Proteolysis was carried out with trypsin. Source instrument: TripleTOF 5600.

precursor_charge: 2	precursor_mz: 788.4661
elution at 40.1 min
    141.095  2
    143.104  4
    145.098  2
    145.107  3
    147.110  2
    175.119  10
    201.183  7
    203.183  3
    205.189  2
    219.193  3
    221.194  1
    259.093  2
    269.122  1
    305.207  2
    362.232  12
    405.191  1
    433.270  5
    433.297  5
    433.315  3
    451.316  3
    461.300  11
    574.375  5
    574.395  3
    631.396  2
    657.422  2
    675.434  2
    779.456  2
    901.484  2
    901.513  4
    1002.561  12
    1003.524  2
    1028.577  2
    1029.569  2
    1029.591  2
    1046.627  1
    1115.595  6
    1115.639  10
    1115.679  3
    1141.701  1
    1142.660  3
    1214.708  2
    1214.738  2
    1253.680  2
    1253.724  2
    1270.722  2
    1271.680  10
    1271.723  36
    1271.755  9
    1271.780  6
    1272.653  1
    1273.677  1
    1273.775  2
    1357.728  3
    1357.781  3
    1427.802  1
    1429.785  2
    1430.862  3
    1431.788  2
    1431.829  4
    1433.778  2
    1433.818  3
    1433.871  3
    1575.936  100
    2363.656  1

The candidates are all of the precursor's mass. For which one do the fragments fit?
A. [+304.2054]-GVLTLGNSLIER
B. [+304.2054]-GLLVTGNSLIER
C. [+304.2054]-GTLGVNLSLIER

A, i.e. [+304.2054]-GVLTLGNSLIER. Number of matched b and y ions: 10 for A, 4 for B and 4 for C.

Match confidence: very high, 99%
Explained peaks: prec at 1575.936; b(1) at 362.232; y(9) at 1002.561; b(2) at 461.300; y(1) at 175.119; y(10) at 1115.639; y(8) at 901.513; a(2) at 433.315; b(3) at 574.395; b(9)-NH3 at 1142.660; b(4) at 675.434; y(11) at 1214.708; b(4)-H2O at 657.422; b(8)-NH3 at 1029.591; prec-H2O++ at 779.456; b(9)-H2O at 1141.701; b(8) at 1046.627